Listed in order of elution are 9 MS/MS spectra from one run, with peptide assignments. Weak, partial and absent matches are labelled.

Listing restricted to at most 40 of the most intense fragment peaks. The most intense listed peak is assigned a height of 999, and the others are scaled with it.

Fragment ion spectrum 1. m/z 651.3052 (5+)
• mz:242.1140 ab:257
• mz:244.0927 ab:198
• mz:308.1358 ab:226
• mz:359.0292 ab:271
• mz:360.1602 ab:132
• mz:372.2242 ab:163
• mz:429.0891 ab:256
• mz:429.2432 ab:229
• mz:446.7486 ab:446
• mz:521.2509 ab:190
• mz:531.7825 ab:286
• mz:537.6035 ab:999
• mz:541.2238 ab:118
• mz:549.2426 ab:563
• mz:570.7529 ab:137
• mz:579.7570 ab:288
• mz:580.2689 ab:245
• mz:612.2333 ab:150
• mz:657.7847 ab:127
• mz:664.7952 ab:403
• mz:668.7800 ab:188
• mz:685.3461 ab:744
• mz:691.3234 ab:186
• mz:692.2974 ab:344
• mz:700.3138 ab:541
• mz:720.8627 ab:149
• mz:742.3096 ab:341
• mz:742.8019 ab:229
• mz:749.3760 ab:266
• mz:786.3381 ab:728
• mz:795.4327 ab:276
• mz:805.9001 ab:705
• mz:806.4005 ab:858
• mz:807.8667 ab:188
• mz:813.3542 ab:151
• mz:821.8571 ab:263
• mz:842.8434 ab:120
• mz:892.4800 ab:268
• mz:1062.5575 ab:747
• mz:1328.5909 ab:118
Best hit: DGAP[+15.9949]GSKGDRGENGSP[+15.9949]GAP[+15.9949]GAP[+15.9949]GHP[+15.9949]GPP[+15.9949]GPVGPAGK
Conf.: very low, 30%
Alternative assignments: anything else - medium, 70%
Precursor neutral mass: 3251.490 Da
Assigned peaks: 372.2242: y4, 429.2432: y5, 795.4327: y9, 892.4800: y10, 446.7486: y10++, 1062.5575: y12, 531.7825: y12++, 685.3461: y15++, 720.8627: y16++, 749.3760: y17++, 805.9001: y18++, 537.6035: y18+++, 244.0927: b3, 657.7847: b14++, 786.3381: b17++, 821.8571: b18++, 692.2974: b15-H2O++, 242.1140: int. GAP[+15.9949], 308.1358: int. P[+15.9949]GH, 549.2426: int. P[+15.9949]GAP[+15.9949]GH, 806.4005: y18++ 13C

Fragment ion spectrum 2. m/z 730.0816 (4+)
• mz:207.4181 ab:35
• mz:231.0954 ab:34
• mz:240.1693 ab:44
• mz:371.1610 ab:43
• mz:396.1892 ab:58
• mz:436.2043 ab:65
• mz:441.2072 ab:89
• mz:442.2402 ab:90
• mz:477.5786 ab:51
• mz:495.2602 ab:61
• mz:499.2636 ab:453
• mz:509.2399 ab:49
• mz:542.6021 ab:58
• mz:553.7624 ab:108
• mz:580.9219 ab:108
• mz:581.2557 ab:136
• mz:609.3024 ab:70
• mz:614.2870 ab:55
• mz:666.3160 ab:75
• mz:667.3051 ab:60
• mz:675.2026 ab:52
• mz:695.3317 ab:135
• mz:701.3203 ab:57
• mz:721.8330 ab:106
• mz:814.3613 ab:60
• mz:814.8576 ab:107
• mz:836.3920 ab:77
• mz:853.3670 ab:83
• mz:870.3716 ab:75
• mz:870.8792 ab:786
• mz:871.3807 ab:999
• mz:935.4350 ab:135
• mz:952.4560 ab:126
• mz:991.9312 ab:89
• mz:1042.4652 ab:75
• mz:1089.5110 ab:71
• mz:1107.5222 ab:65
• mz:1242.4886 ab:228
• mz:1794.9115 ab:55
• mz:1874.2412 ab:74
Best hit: GPP[+15.9949]GAVGNP[+15.9949]GVNGAP[+15.9949]GEAGRDGNP[+15.9949]GSDGPP[+15.9949]GR
Conf.: very low, 35%
Alternative assignments: anything else - medium, 65%
Precursor neutral mass: 2916.297 Da
Assigned peaks: 442.2402: y4, 499.2636: y5, 614.2870: y6, 701.3203: y7, 871.3807: y9, 436.2043: y9++, 1042.4652: y11, 814.3613: y17++, 870.8792: y18++, 580.9219: y18+++, 991.9312: y21++, 396.1892: b5, 495.2602: b6, 666.3160: b8, 836.3920: b10, 371.1610: y8-NH3++, 853.3670: y9-H2O, 1089.5110: b13-NH3, 441.2072: int. P[+15.9949]GVNG, 581.2557: y18+++ 13C, 814.8576: y17++ 13C

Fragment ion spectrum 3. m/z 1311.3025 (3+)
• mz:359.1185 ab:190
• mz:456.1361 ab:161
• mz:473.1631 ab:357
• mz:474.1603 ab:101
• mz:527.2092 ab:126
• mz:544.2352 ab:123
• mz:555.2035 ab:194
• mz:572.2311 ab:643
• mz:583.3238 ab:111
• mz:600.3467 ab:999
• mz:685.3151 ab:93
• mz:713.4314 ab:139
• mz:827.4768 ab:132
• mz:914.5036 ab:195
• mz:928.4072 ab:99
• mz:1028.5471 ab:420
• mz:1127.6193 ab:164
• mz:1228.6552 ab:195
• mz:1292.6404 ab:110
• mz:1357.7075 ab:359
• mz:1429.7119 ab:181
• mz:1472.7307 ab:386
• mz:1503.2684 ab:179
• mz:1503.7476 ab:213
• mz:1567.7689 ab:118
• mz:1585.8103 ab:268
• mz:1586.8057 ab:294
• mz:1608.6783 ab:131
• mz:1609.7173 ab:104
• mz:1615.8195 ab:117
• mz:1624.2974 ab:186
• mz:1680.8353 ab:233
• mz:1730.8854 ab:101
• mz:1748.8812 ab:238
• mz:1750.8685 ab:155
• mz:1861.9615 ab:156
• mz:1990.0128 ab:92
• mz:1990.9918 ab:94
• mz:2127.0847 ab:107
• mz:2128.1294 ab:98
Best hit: DNENVINEFSSELEKH[+57.0215]QLYIDETVNSNIPTNLR
Conf.: very low, 25%
Alternative assignments: DNENVINEFSSELEK[+57.0215]HQLYIDETVNSNIPTNLR - very low, 20%; DNENVINEFSSE[+57.0215]LEKHQLYIDETVNSNIPTNLR - very low, 15%; DNENVINEFSSELE[+57.0215]KHQLYIDETVNSNIPTNLR - very low, 15%; anything else - very low, 25%
The doubt is over which residue is modified.
Precursor neutral mass: 3930.886 Da
Assigned peaks (first sequence): 600.3467: y5, 713.4314: y6, 827.4768: y7, 914.5036: y8, 1028.5471: y9, 1127.6193: y10, 1228.6552: y11, 1357.7075: y12, 1472.7307: y13, 1585.8103: y14, 1748.8812: y15, 1861.9615: y16, 1990.0128: y17, 1624.2974: y27++, 1680.8353: y28++, 359.1185: b3, 473.1631: b4, 572.2311: b5, 685.3151: b6, 928.4072: b8, 583.3238: y5-NH3, 1730.8854: y15-H2O, 456.1361: b4-NH3, 555.2035: b5-NH3, 544.2352: a5, 1586.8057: y14 13C

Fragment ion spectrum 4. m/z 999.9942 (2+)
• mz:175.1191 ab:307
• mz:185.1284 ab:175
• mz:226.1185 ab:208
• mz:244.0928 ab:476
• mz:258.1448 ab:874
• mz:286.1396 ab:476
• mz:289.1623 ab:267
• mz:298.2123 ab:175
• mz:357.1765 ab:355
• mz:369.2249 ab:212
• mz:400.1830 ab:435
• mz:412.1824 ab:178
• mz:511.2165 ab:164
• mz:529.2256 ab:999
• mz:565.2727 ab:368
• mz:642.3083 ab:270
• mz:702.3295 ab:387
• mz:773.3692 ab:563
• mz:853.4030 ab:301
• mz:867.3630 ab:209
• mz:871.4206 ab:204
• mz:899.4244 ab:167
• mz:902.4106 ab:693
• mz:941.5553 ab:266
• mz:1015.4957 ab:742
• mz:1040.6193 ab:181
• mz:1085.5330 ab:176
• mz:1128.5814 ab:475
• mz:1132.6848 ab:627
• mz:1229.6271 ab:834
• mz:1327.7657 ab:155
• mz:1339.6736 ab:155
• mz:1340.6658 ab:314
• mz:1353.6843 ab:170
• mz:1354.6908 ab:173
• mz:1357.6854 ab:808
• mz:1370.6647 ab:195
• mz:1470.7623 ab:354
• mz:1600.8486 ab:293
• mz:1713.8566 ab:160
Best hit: [+57.0215]-DLNELQTLIEAHFENR
Conf.: medium, 70%
Alternative assignments: anything else - very low, 30%
Precursor neutral mass: 1997.974 Da
Assigned peaks: 175.1191: y1, 289.1623: y2, 565.2727: y4, 702.3295: y5, 773.3692: y6, 902.4106: y7, 1015.4957: y8, 1128.5814: y9, 1229.6271: y10, 1357.6854: y11, 1470.7623: y12, 1713.8566: y14, 286.1396: b2, 400.1830: b3, 529.2256: b4, 642.3083: b5, 871.4206: b7, 1339.6736: y11-H2O, 1340.6658: y11-NH3, 511.2165: b4-H2O, 853.4030: b7-H2O, 258.1448: a2, 244.0928: int. NE, 357.1765: int. LNE

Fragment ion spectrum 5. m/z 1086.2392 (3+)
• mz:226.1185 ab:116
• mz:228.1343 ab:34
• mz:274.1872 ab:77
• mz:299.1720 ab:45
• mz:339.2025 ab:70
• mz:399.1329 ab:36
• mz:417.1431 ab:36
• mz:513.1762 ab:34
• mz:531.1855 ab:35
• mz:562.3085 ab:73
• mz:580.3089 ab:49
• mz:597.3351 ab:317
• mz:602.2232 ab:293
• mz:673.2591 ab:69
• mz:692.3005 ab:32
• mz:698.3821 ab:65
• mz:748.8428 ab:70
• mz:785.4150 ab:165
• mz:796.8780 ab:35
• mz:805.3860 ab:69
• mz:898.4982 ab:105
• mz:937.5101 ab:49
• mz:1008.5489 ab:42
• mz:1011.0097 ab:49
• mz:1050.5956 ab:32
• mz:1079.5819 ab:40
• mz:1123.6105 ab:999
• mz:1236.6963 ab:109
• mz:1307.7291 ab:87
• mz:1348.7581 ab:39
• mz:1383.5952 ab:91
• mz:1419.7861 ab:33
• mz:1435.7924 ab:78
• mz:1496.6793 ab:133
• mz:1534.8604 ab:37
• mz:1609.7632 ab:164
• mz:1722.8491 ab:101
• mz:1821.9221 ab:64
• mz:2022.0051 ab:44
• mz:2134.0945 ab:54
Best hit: C[+39.9949]TATNAAGTTQSHVLLLVQALPQISTPPEVR
Conf.: medium, 70%
Alternative assignments: anything else - very low, 30%
Precursor neutral mass: 3255.696 Da
Assigned peaks: 274.1872: y2, 597.3351: y5, 299.1720: y5++, 698.3821: y6, 785.4150: y7, 898.4982: y8, 1123.6105: y10, 562.3085: y10++, 1236.6963: y11, 1307.7291: y12, 1435.7924: y13, 1534.8604: y14, 417.1431: b4, 531.1855: b5, 602.2232: b6, 673.2591: b7, 1383.5952: b14, 692.3005: b14++, 1496.6793: b15, 748.8428: b15++, 1609.7632: b16, 805.3860: b16++, 1722.8491: b17, 1821.9221: b18, 1011.0097: b20++, 2134.0945: b21, 580.3089: y5-NH3, 1008.5489: y9-H2O, 399.1329: b4-H2O, 513.1762: b5-H2O, 796.8780: b16-NH3++, 226.1185: int. PQ, 228.1343: int. VQ, 339.2025: int. LPQ

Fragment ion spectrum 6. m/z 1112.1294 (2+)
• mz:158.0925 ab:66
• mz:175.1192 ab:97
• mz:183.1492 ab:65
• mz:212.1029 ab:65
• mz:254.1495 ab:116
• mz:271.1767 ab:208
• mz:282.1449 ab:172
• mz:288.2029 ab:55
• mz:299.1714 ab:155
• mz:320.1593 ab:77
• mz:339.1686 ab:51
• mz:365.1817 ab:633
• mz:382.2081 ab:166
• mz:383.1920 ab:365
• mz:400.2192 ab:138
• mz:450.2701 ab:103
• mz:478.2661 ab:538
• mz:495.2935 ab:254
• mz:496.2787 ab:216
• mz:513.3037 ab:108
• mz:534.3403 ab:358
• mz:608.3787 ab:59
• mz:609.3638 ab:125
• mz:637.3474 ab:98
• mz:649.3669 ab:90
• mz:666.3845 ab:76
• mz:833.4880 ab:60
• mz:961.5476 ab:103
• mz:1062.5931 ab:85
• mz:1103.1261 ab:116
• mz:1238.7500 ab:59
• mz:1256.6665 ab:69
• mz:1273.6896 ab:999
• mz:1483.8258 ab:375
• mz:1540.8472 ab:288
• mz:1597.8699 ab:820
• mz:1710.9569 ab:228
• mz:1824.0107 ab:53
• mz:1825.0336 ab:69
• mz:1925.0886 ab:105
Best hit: unassigned
Precursor neutral mass: 2222.244 Da

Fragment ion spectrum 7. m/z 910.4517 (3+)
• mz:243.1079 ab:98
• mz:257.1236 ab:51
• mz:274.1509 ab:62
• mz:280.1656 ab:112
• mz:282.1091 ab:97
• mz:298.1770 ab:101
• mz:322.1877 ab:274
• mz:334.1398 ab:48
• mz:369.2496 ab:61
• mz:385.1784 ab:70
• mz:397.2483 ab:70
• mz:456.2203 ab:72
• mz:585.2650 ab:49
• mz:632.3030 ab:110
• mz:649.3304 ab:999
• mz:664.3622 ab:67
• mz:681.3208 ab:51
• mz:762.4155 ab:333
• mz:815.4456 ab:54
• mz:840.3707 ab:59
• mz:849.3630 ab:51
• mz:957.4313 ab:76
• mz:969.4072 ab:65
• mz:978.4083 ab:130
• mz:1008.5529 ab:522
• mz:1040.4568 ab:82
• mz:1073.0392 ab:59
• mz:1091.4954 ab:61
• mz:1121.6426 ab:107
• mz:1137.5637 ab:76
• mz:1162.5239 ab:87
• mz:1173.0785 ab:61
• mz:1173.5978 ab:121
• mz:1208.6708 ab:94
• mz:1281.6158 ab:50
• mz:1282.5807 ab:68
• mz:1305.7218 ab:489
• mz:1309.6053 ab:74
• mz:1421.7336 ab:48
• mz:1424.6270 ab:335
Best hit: AANQAELEEIAFDPSLVFIPTEFR with a sodium ion in place of a proton (+21.982 Da) (unlocalised)
Conf.: fairly high, 90%
Precursor neutral mass: 2728.333 Da
Assigned peaks: 322.1877: y2, 649.3304: y5, 762.4155: y6, 1008.5529: y8, 1121.6426: y9, 1208.6708: y10, 1305.7218: y11, 1073.0392: y18++, 1137.5637: y19++, 1173.0785: y20++, 257.1236: b3, 385.1784: b4, 456.2203: b5, 585.2650: b6, 978.4083: b9, 1091.4954: b10, 1162.5239: b11, 1309.6053: b12, 1424.6270: b13, 632.3030: y5-NH3, 681.3208: b7-NH3, 1281.6158: a12, 243.1079: int. NQ, 280.1656: int. PSL-H2O, 298.1770: int. PSL, 334.1398: int. AFD

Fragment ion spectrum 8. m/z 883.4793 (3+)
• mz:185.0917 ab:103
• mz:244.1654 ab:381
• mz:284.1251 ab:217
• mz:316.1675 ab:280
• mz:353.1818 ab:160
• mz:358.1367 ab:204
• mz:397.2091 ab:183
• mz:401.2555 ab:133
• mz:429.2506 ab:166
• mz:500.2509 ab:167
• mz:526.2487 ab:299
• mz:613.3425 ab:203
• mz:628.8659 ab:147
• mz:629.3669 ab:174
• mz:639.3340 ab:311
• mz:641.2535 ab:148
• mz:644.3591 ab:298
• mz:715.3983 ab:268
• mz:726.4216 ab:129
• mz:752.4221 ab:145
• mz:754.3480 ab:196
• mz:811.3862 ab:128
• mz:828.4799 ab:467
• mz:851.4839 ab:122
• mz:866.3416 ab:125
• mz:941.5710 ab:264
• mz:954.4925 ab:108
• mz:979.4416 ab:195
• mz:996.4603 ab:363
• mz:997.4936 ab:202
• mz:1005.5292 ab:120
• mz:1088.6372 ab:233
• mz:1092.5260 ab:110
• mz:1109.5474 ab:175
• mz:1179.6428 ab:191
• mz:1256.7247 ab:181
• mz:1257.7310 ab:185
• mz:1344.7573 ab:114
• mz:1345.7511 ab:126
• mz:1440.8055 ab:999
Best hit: [+57.0215]-NADPGELELIVPSPAFILAAESLPK
Conf.: low, 50%
Alternative assignments: NAD[+57.0215]PGELELIVPSPAFILAAESLPK - very low, 5%; anything else - low, 45%
The doubt is over which residue is modified.
Precursor neutral mass: 2647.416 Da
Assigned peaks (first sequence): 244.1654: y2, 644.3591: y6, 715.3983: y7, 828.4799: y8, 941.5710: y9, 1088.6372: y10, 1256.7247: y12, 628.8659: y12++, 1440.8055: y14, 358.1367: b3, 641.2535: b6, 754.3480: b7, 996.4603: b9, 1109.5474: b10, 866.3416: b8-NH3, 979.4416: b9-NH3, 1092.5260: b10-NH3, 185.0917: int. PS, 284.1251: int. ADP, 316.1675: int. PAF, 353.1818: int. PSPA, 397.2091: int. PGEL, 429.2506: int. PAFI, 500.2509: int. PSPAF, 526.2487: int. PGELE, 639.3340: int. PGELEL, 629.3669: y12++ 13C, 1257.7310: y12 13C

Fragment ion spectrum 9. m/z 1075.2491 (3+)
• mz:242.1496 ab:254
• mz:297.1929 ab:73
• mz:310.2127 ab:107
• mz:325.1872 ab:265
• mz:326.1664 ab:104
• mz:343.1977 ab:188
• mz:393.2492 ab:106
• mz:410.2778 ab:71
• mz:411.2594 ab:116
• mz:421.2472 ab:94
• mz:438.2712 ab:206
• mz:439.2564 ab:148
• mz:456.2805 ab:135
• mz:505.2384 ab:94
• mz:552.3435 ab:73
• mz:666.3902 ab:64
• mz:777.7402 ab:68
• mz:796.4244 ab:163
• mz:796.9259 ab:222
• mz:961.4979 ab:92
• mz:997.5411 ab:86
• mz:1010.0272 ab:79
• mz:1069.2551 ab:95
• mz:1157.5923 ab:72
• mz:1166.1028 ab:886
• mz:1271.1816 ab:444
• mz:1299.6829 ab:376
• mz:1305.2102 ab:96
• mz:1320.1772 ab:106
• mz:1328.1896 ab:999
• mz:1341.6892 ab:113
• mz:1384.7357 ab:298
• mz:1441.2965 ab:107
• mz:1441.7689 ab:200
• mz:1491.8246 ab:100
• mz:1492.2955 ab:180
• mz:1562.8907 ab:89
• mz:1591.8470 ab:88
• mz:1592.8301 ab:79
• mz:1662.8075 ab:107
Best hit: QLTLLGGPIPNTGAALDFVLRDILTES[+27.9949]AGSR
Conf.: very low, 20%
Alternative assignments: QLTLLGGPIPNTGAALDFVLRDILTESAGS[+27.9949]R - very low, 20%; anything else - low, 60%
The doubt is over which residue is modified.
Precursor neutral mass: 3222.725 Da
Assigned peaks (first sequence): 505.2384: y5, 961.4979: y9, 1591.8470: y14, 796.4244: y14++, 1010.0272: y19++, 1166.1028: y22++, 1271.1816: y24++, 1299.6829: y25++, 1328.1896: y26++, 1384.7357: y27++, 1441.2965: y28++, 1491.8246: y29++, 242.1496: b2, 343.1977: b3, 456.2805: b4, 1157.5923: y22-NH3++, 325.1872: b3-H2O, 326.1664: b3-NH3, 438.2712: b4-H2O, 439.2564: b4-NH3, 552.3435: b5-NH3, 666.3902: b7-NH3, 1069.2551: precursor-H2O+++, 796.9259: y14++ 13C

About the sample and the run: Sample species: Sus scrofa domesticus. Porcine hearts decellularized and processed to ECM hydrogel; bottom-up proteomics digestion; LC-MS/MS on Q Exactive HF. Experimental condition: material: decellularized heart extracellular matrix hydrogel. Digestion enzyme: trypsin. Spectra from Q Exactive HF, fragmentation method HCD.